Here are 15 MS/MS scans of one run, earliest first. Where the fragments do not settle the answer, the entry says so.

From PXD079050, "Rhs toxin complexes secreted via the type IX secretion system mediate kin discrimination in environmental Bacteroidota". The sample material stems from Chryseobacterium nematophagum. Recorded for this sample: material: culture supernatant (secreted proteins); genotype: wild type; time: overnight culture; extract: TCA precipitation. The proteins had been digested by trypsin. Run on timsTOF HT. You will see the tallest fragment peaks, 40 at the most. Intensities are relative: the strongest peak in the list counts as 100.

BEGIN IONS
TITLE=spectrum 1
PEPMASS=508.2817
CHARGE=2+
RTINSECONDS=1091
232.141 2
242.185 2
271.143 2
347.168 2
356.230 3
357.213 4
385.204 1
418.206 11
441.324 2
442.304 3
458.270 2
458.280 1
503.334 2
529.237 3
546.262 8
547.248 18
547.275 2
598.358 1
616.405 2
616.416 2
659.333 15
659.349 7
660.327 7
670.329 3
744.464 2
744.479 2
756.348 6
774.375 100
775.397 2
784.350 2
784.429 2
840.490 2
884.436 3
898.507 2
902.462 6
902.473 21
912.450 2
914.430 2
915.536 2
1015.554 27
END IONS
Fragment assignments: 232.141 is y2 +GR; 347.168 is y3 +D; 418.206 is y4 +A; 546.262 is y5 +Q; 659.349 is y6 +I; 774.375 is y7 +N(deam); 902.473 is y8 +K; 242.185 is b2 +LK; 357.213 is b3 +N(deam); 598.358 is b5 +IQ; 784.429 is b7 +AD; 529.237 is y5-NH3; 1015.554 is prec
What it could be:
  LKN(deam)IQADGR, more likely than not, 75%
  LKNIQ(deam)ADGR, less likely, 25%
The doubt is over which residue is modified.

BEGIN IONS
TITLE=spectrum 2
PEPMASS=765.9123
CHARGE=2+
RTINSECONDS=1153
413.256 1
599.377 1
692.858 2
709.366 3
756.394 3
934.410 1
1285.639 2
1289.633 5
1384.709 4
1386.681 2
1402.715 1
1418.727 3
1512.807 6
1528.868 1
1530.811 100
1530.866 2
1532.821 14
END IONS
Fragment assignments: 1289.633 is y13; 709.366 is y14++ +K; 413.256 is b4; 1285.639 is b13; 1384.709 is b14 +V; 692.858 is b14++; 1530.811 is prec
What it could be:
  LKGNGGSVDVKDN(deam)VK, about even, 50%
  LKGN(deam)GGSVDVKDNVK, less likely, 25%
The doubt is over which residue is modified.

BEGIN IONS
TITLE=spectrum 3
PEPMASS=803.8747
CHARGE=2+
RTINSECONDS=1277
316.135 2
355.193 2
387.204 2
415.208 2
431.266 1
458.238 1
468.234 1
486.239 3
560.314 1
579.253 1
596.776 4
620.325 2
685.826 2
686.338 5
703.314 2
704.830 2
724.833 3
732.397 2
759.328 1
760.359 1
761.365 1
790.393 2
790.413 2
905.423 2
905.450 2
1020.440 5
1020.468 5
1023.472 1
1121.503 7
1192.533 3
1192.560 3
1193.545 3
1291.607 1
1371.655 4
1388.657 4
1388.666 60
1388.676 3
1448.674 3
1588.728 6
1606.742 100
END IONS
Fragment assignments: 431.266 is y4; 560.314 is y5 +E; 790.413 is y7 +TE; 905.423 is y8 +D; 1020.468 is y9 +N(deam); 1121.503 is y10 +T; 1192.533 is y11 +A; 596.776 is y11++; 1291.607 is y12 +V; 1388.666 is y13 +P; 760.359 is y14++ +M; 316.135 is b3 +SMP; 415.208 is b4 +V; 486.239 is b5 +A; 1371.655 is y13-NH3; 685.826 is y13-H2O++; 468.234 is b5-H2O; 387.204 is a4; 1606.742 is prec; 1193.545 is y11 isotope
What it could be:
  SMPVATN(deam)DTEEGRAK, almost certain, 98%
Precursor error: +2.7 ppm

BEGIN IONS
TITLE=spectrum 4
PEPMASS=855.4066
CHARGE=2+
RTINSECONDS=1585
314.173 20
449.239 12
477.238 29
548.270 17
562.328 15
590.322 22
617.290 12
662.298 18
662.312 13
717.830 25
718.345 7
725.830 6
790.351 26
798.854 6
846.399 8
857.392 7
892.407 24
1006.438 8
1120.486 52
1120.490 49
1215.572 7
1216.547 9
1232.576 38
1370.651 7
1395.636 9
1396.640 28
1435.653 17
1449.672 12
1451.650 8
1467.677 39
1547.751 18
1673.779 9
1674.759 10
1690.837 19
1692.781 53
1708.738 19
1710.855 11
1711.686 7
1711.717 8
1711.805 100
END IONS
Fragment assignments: 548.270 is y6; 662.312 is y7 +N; 892.407 is y9 +TQ(deam); 1006.438 is y10 +N; 1120.486 is y11 +N; 617.290 is y12++ +I; 1396.640 is y13 +Y; 1467.677 is y14 +A; 798.854 is y15++ +E; 314.173 is b3 +LEA; 477.238 is b4 +Y; 590.322 is b5 +I; 1215.572 is y12-H2O; 1216.547 is y12-NH3; 1449.672 is y14-H2O; 725.830 is y14-NH3++; 790.351 is y15-NH3++; 449.239 is a4; 562.328 is a5; 846.399 is prec-H2O++
What it could be:
  LEAYINNTQ(deam)NGGSAEK, highly likely, 90%
  LEAYINNTQN(deam)GGSAEK, less likely, 5%
The doubt is over which residue is modified.
Precursor error: +4.8 ppm

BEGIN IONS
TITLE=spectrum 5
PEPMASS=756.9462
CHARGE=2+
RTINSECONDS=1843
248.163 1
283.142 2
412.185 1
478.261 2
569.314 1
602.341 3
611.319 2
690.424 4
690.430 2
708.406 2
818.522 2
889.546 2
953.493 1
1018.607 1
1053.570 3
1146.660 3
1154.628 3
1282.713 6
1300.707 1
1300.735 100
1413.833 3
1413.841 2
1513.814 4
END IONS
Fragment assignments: 248.163 is y2 +TK; 690.424 is y6; 818.522 is y7 +K; 889.546 is y8 +A; 1018.607 is y9 +Q(deam); 1146.660 is y10 +Q; 602.341 is y11++ +G; 1300.735 is y12 +P; 1413.833 is y13 +I; 1282.713 is y12-H2O; 283.142 is int(PGQ); 412.185 is int(PGQQ(deam)); 611.319 is int(PGQQ(deam)AK)
What it could be:
  VIPGQQ(deam)AKPFVVTK, highly likely, 95%
  VIPGQ(deam)QAKPFVVTK, less likely, 5%
The doubt is over which residue is modified.
Precursor error: +4.4 ppm

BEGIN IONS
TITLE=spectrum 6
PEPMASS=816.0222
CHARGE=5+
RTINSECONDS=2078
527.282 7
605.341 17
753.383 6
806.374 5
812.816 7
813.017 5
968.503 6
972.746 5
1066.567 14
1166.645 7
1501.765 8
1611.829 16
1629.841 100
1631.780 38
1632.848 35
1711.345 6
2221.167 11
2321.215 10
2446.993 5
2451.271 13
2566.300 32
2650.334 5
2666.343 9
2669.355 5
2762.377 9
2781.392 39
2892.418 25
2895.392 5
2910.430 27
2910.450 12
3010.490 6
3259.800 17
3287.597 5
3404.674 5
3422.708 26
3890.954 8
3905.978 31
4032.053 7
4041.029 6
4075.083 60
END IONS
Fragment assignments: 605.341 is y5; 2221.167 is y20; 2451.271 is y22 +ET; 2566.300 is y23 +N(deam); 2781.392 is y25 +NT; 2910.430 is y26 +E; 1711.345 is y31++; 3905.978 is y35; 527.282 is b5; 968.503 is b9; 1166.645 is b11 +VV; 2669.355 is b24; 2650.334 is y24-NH3; 2892.418 is y26-H2O; 3404.674 is y31-NH3
What it could be:
  AVENIKPESVVENTN(deam)ETGKIYRVPGDQTESGKPYIGR, about even, 60%
  AVENIKPESVVEN(deam)TNETGKIYRVPGDQTESGKPYIGR, less likely, 10%
  AVENIKPESVVENTNETGKIYRVPGDQ(deam)TESGKPYIGR, less likely, 10%
The doubt is over which residue is modified.

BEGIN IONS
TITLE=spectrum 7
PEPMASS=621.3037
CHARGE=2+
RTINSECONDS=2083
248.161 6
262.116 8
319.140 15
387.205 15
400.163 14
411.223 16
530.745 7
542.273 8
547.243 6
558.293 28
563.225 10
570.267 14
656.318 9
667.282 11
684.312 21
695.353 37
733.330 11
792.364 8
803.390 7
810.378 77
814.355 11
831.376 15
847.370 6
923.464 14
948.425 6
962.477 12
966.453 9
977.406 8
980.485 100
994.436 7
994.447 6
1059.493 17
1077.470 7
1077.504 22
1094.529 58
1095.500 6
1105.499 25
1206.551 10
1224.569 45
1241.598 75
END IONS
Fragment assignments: 248.161 is y2 +TK; 411.223 is y3 +Y; 558.293 is y4 +F; 695.353 is y5 +H; 810.378 is y6 +D; 923.464 is y7 +I; 980.485 is y8 +G; 1094.529 is y9 +N; 262.116 is b2 +FN; 319.140 is b3 +G; 684.312 is b6 +IDH; 831.376 is b7 +F; 994.447 is b8 +Y; 1095.500 is b9 +T; 792.364 is y6-H2O; 962.477 is y8-H2O; 1077.504 is y9-NH3; 667.282 is b6-NH3; 814.355 is b7-NH3; 977.406 is b8-NH3; 1077.470 is b9-H2O; 656.318 is a6; 803.390 is a7; 966.453 is a8; 1241.598 is prec; 400.163 is int(DHF); 563.225 is int(DHFY)
What it could be:
  FNGIDHFYTK, almost certain, 99%
Precursor error: +4.2 ppm
Cleavage: one end was not made by the enzyme

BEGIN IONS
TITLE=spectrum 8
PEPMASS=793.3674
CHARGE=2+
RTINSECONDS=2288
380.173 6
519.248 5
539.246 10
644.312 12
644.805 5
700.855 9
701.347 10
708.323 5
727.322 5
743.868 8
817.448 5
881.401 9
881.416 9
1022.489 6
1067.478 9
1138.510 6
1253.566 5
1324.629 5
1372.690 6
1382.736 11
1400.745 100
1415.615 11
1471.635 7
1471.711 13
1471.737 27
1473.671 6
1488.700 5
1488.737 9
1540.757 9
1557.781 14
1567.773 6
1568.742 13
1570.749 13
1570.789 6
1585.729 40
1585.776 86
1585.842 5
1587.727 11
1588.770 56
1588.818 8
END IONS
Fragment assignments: 539.246 is y4; 881.416 is y7 +GWV; 1067.478 is y9 +N(deam)A; 1138.510 is y10 +A; 1415.615 is y12 +YN; 708.323 is y12++; 519.248 is b5; 1585.729 is prec
What it could be:
  IGYNAN(deam)AGWVDNYK, more likely than not, 75%

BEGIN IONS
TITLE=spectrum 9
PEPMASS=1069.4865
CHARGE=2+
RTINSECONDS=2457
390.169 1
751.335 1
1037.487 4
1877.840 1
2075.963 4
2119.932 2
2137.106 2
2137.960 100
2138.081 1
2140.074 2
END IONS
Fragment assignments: 1877.840 is y16; 390.169 is b3 +M(ox)IQ(deam); 751.335 is b6 +VFD; 1037.487 is prec-CH4SO++; 2137.960 is prec
What it could be:
  M(ox)IQ(deam)VFDGEKGYFDQMGQK, about even, 60%

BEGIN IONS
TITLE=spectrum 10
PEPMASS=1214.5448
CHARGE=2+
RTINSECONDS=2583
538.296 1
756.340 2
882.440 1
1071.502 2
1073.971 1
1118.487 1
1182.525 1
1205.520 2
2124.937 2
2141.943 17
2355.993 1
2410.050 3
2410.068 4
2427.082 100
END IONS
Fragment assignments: 538.296 is y4; 1182.525 is y10; 756.340 is b7; 1118.487 is b10 +TNF; 2124.937 is y18-H2O; 1205.520 is prec-H2O++
What it could be:
  DGIPVNC(cam)TNFQN(deam)GEVEDYTVR, about even, 45%
  DGIPVNC(cam)TNFQNGEVEDYTVR at M+1, less likely, 10%
A deamidated peptide is hard to tell from a heavier isotope of the unmodified one.

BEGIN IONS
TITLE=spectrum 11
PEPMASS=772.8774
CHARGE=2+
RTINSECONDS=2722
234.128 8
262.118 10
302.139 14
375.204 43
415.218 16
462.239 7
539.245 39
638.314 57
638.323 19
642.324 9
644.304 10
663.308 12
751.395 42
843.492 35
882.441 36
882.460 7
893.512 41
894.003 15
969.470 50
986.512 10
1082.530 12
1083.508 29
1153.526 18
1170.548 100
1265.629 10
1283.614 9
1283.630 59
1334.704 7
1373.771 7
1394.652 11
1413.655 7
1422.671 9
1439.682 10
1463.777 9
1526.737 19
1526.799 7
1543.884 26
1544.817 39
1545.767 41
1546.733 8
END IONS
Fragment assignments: 539.245 is y4; 638.314 is y5 +V; 751.395 is y6 +L; 882.441 is y7 +M; 969.470 is y8 +S; 1083.508 is y9 +N; 1170.548 is y10 +S; 1283.630 is y11 +L; 642.324 is y11++; 262.118 is b2 +NF; 375.204 is b3 +L; 462.239 is b4 +S; 663.308 is b6 +NS; 1153.526 is y10-NH3; 1265.629 is y11-H2O; 1413.655 is y12-NH3; 234.128 is a2
What it could be:
  NFLSNSMLVN(deam)NYK, about even, 50%
  NFLSNSMLVNN(deam)YK, about even, 50%
The doubt is over which residue is modified.

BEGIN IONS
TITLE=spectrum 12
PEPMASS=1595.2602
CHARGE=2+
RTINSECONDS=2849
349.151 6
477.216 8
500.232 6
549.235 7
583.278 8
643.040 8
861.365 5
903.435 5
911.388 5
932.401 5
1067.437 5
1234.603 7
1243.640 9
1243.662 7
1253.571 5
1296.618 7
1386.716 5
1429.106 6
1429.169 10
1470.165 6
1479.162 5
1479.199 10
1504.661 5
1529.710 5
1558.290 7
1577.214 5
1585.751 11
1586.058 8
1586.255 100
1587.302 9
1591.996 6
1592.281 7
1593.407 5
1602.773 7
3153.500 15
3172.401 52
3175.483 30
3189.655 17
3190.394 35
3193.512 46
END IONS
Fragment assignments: 583.278 is y5; 861.365 is y7 +YD; 932.401 is y8 +A; 1504.661 is y14; 1296.618 is b12; 1529.710 is y28-H2O++; 1586.255 is prec-H2O++
What it could be:
  LTTPYGTFNTQ(deam)AIIYTQGASQAYDAYDSK, less likely, 25%
  LTTPYGTFN(deam)TQAIIYTQGASQAYDAYDSK, less likely, 20%
  LTTPYGTFNTQAIIYTQGASQAYDAYDSK at M+1, less likely, 5%

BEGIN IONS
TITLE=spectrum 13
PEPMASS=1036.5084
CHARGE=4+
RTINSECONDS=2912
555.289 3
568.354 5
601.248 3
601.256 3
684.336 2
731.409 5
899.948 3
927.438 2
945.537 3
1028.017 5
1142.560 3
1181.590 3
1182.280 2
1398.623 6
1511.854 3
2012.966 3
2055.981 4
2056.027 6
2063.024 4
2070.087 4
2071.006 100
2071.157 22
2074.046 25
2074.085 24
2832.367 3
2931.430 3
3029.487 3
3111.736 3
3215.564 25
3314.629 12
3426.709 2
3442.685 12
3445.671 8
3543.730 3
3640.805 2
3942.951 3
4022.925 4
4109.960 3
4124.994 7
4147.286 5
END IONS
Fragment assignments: 899.948 is y18++; 2832.367 is y27; 2931.430 is y28 +V; 3215.564 is y31 +GQV; 3314.629 is y32 +V; 3442.685 is y33 +Q; 3640.805 is y35 +VV; 601.248 is b6; 927.438 is b9 +VQV
What it could be:
  AEEGDVVQVGQVVC(cam)LIDM(ox)DAAKPEGSSSSVAEAPKQEAPK at M+1, about even, 60%

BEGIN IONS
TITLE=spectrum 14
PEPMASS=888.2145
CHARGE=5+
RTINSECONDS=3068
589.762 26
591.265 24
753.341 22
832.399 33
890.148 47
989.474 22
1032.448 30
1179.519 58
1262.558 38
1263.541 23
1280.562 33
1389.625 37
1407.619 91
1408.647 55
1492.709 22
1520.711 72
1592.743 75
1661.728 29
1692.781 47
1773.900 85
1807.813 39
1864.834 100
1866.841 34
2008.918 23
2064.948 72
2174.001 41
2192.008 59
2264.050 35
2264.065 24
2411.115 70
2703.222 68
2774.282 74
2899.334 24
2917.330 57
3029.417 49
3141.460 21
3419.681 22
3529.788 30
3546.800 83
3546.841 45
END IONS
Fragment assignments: 1692.781 is y15; 1807.813 is y16 +D; 1864.834 is y17 +G; 989.474 is y18++ +I; 2064.948 is y19 +S; 2264.050 is y21 +AQ; 2411.115 is y22 +F; 2703.222 is y24 +YE; 2774.282 is y25 +A; 3029.417 is y28 +IAA; 1032.448 is b9; 1179.519 is b10 +F; 1280.562 is b11 +T; 1592.743 is b14 +QIA; 832.399 is b15++ +A; 2174.001 is b19; 2899.334 is y27-NH3; 1262.558 is b11-H2O; 1263.541 is b11-NH3; 2008.918 is b18-H2O
What it could be:
  RPN(deam)GYNQSNFTQIAAAYEFAQSIGDYSTNSPNHHGTPPQR, about even, 60%
  RPNGYNQSN(deam)FTQIAAAYEFAQSIGDYSTNSPNHHGTPPQR, less likely, 10%
  RPNGYNQ(deam)SNFTQIAAAYEFAQSIGDYSTNSPNHHGTPPQR, less likely, 10%
  RPNGYN(deam)QSNFTQIAAAYEFAQSIGDYSTNSPNHHGTPPQR, less likely, 5%
The doubt is over which residue is modified.

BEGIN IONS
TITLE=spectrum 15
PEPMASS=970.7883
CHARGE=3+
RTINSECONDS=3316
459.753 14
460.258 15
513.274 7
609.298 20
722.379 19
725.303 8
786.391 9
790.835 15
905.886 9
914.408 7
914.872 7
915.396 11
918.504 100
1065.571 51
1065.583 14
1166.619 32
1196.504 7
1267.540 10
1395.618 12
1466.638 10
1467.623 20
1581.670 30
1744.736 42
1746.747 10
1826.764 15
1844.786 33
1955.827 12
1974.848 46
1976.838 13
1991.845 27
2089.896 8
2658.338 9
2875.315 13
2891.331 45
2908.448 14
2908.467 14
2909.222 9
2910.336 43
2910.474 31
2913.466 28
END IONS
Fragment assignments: 609.298 is y5; 722.379 is y6 +I; 918.504 is y8 +PV; 459.753 is y8++; 1065.571 is y9 +F; 1166.619 is y10 +T; 1196.504 is b10; 1267.540 is b11 +A; 1467.623 is b13 +EA; 1581.670 is b14 +N; 1744.736 is b15 +Y; 2089.896 is b18 +TFP; 725.303 is b13-H2O++; 914.872 is b16-NH3++; 1974.848 is b17-H2O; 2910.336 is prec; 460.258 is y8++ isotope
What it could be:
  KNN(deam)GVC(cam)IM(ox)DFAEANYTFPVINSNFK, less likely, 20%
  KNNGVC(cam)IM(ox)DFAEANYTFPVINSNFK at M+1, less likely, 15%
  KNNGVC(cam)IM(ox)DFAEAN(deam)YTFPVINSNFK, less likely, 10%